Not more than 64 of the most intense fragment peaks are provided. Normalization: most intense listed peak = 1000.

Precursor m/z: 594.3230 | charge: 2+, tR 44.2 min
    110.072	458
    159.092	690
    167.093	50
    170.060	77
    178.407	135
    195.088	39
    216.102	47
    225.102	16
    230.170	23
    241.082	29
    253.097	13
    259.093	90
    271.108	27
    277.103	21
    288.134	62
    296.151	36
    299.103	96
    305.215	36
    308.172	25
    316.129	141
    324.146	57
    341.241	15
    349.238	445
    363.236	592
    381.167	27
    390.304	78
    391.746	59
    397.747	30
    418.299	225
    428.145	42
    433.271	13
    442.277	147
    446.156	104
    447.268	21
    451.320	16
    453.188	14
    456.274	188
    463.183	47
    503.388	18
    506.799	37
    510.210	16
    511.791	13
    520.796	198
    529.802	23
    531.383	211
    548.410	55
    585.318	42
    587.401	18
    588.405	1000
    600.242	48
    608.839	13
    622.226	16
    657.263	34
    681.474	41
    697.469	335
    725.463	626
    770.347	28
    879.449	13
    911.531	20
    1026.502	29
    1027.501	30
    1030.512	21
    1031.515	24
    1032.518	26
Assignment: [TMTpro]-LLGHWEE
Probability: 0.99
Modifications: a TMTpro tag on the N-terminus
Monoisotopic mass: 1186.6307 Da
Mass error: +0.6 ppm
Observed mass: 1186.631 Da
Order taken from the database: none
Ion assignments:
277.103  y2
463.183  y3
600.242  y4
657.263  y5
770.347  y6
418.299  b1
531.383  b2
588.405  b3
725.463  b4
363.236  b4^2
456.274  b5^2
520.796  b6^2
259.093  y2-H2O
447.268  b5-H2O^2
511.791  b6-H2O^2
390.304  a1
503.388  a2
697.469  a4
585.318  precursor-H2O^2
167.093  internal-GH-CO
195.088  internal-GH
288.134  internal-WE-CO
296.151  internal-HW-CO
308.172  internal-LGH
316.129  internal-WE
324.146  internal-HW
381.167  internal-GHW
453.188  internal-HWE
510.210  internal-GHWE
110.072  immonium H
159.092  immonium W
305.215  tag ion

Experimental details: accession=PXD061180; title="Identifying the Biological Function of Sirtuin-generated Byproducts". Biological source: Homo sapiens. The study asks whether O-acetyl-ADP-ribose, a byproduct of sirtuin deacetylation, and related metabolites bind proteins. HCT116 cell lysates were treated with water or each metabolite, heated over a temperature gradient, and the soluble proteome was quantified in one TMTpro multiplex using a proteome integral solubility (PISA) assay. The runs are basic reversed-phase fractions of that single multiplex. Recorded for this sample: strain: HCT116; material: cell lysate; extract: soluble fraction after 48-58 °C heat gradient; multiplexed treatments: water control, O-acetyl-ADP-ribose, ADP-ribose, nicotinamide, NAD, AMP (1 mM each). Digested with trypsin. Fragmentation: HCD; instrument: Orbitrap Fusion Lumos.